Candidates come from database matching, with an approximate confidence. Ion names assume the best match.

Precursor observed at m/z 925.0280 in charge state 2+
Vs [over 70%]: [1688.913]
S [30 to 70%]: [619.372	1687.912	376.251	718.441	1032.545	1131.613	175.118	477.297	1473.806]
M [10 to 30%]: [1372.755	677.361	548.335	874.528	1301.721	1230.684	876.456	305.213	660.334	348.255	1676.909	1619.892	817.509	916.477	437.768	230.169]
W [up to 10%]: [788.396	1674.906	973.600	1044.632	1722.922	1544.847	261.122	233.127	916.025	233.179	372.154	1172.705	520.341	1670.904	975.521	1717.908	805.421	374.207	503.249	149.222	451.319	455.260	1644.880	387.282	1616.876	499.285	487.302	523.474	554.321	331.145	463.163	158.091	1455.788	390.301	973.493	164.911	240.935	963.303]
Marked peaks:
175.118: y_1 +R
677.361: y_5
805.421: y_6 +Q
876.456: y_7 +A
975.521: y_8 +V
1032.545: y_9 +G
1131.613: y_10 +V
1230.684: y_11 +V
1301.721: y_12 +A
1372.755: y_13 +A
1473.806: y_14 +T
376.251: b_1 +[TMTpro]-A
477.297: b_2 +T
548.335: b_3 +A
619.372: b_4 +A
718.441: b_5 +V
817.509: b_6 +V
874.528: b_7 +G
973.600: b_8 +V
1044.632: b_9 +A
1172.705: b_10 +Q
158.091: y_1-NH3
660.334: y_5-NH3
788.396: y_6-NH3
1455.788: y_14-H2O
348.255: a_1
520.341: a_3
916.025: parent-H2O++
233.127: int(PY-CO)
261.122: int(PY)
374.207: int(PYL)
503.249: int(PYLE)
305.213: whole tag
Rank 1: [TMTpro]-ATAAVVGVAQPYLER
How sure: very strong
Error: -0.8 ppm
Cleavages seen: 11 of 14
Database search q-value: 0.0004
Organism: Mus musculus
Precursor neutral mass: 1848.041 Da
Order taken from the database: P11-E14

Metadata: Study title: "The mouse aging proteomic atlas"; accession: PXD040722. Material from Mus musculus was analysed. Recorded for this sample: strain: C57BL/6J; genotype: wild type; mixed in run: ages 6, 15, 24 and 30 months. Protease for the digest: trypsin. The peptides were measured on Orbitrap Fusion Lumos.